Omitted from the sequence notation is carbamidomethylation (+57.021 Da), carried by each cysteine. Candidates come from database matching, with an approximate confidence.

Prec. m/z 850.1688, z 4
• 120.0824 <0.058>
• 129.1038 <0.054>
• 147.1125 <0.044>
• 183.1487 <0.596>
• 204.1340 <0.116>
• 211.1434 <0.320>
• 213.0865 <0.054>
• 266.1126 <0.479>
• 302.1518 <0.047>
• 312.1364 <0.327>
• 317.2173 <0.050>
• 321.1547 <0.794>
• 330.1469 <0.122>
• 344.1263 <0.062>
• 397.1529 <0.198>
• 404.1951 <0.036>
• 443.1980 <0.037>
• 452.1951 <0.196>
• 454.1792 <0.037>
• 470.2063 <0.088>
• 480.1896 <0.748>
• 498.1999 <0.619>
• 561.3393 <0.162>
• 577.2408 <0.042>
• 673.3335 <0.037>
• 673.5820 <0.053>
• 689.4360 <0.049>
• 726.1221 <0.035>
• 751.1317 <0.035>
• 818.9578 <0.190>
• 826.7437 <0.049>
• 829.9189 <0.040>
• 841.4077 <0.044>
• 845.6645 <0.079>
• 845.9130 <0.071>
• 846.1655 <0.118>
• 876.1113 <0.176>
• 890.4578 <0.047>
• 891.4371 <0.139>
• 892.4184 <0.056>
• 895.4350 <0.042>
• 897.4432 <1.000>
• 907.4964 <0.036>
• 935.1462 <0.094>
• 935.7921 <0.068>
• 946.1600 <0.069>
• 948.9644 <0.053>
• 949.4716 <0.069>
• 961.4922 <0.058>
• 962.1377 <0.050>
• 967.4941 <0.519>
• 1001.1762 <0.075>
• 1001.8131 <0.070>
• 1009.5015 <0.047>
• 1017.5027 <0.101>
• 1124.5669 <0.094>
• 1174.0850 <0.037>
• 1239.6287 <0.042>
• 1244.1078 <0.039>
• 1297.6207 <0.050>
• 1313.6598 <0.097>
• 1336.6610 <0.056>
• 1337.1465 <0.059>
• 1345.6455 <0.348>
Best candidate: [Gln->pyro-Glu]-QGPMTPLPDMVTIHTPKEEEEFAM[Oxidation]KPFIGK (almost certain)
Modifications: cyclisation to pyroglutamate on the N-terminus and oxidation on M24
Formula: C153H237N35O46S3
Intensity explained: 75%
Precursor neutral mass: 3396.646 Da
Residues whose order the peaks leave open: Q1-P3, P8-D9, T12-I13, T15-F22, A23-M24, P26-F27
Matched peaks:
- y23+++, 897.4432
- b5-H2O, 480.1896
- b5, 498.1999
- internal-PL-CO, 183.1487
- y25+++, 967.4941
- b3, 266.1126
- y23++, 1345.6455
- internal-PMT-H2O, 312.1364
- internal-PL, 211.1434
- b4, 397.1529
- y5, 561.3393
- internal-PMT, 330.1469
- p-NH3++++ isotope, 846.1655
- y2, 204.1340
- y17++, 1017.5027
- y23-CH4SO++, 1313.6598
- y24+++, 935.1462
- y19++, 1124.5669
- a5, 470.2063
- p-H2O++++, 845.6645
- y26+++, 1001.1762
- p-NH3++++, 845.9130
- y16++ isotope, 949.4716
- internal-PDM, 344.1263
- y23-NH3++, 1337.1465
- immonium F, 120.0824
- y23-H2O++, 1336.6610
- internal-PD, 213.0865
- y16++, 948.9644
- y3, 317.2173
- y6, 689.4360
- y21+++, 826.7437
- y1, 147.1125
- b16-H2O++, 841.4077
- y21++, 1239.6287
- b6-H2O, 577.2408
- y20++, 1174.0850
- internal-PDMV, 443.1980
- y8, 907.4964

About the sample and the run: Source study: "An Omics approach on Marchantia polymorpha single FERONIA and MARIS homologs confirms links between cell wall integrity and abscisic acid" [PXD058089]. The sample analysed here came from Marchantia polymorpha. The sample: run type: fraction series; material: thallus with rhizoids; pooled conditions: Tak-1, Tak-2, Mpfer-1, Mpmri-1; extract: strong cation exchange fractionation; fraction: SCX fraction 8. The protease used was trypsin. Measured on Q Exactive Plus (HCD).